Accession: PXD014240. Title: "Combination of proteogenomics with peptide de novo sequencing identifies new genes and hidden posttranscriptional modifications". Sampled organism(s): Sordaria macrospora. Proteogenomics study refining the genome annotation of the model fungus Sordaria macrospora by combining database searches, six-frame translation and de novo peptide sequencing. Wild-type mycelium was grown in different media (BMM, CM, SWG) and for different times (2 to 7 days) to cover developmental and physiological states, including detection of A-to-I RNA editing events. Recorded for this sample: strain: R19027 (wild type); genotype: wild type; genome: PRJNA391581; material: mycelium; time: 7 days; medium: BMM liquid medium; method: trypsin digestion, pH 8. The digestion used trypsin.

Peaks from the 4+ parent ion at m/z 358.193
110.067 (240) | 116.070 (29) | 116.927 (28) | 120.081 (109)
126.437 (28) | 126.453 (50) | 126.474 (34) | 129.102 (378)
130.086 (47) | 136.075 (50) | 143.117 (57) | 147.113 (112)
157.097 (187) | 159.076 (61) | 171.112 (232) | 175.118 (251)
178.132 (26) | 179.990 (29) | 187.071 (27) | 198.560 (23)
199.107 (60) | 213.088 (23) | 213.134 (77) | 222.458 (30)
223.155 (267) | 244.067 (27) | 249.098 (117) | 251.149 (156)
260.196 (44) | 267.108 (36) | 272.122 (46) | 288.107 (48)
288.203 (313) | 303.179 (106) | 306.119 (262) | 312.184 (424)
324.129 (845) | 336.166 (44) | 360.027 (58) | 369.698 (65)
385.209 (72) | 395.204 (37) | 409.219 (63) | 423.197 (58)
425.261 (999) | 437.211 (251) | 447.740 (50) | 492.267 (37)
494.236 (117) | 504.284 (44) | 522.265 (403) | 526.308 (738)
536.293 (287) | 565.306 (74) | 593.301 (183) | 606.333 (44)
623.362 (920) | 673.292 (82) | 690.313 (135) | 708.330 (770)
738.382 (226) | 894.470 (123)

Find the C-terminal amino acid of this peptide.
That is arginine (R).

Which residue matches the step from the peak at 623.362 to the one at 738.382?
With a residue mass of 115.027, aspartate (D) matches the gap of 115.020.

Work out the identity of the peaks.
m/z 129.102: a2
m/z 143.117: int IG-28
m/z 157.097: b2
m/z 159.076: int GE-28
m/z 171.112: int IG
m/z 175.118: y1
m/z 187.071: int GE
m/z 199.107: int PT
m/z 213.088: int DP
m/z 213.134: y3(2+)
m/z 223.155: int HI-28
m/z 249.098: int EH-18
m/z 251.149: int HI
m/z 267.108: int EH
m/z 272.122: int GVD
m/z 288.203: y2
m/z 303.179: y5-18(2+)
m/z 306.119: int GEH-18
m/z 312.184: y5(2+)
m/z 324.129: int GEH
m/z 336.166: int PTH
m/z 369.698: y6(2+)
m/z 385.209: int IGVD
m/z 395.204: a4
m/z 423.197: b4
m/z 425.261: y3
m/z 437.211: int GEHI
m/z 447.740: y8(2+)
m/z 504.284: y9(2+)
m/z 526.308: y4
m/z 565.306: a6
m/z 593.301: b6
m/z 606.333: y5-17
m/z 623.362: y5
m/z 738.382: y6
m/z 894.470: y8

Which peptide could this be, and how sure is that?
VGEHIGVDPTHIR
Confidence in the match: 99%

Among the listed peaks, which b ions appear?
b2, b4 and b6.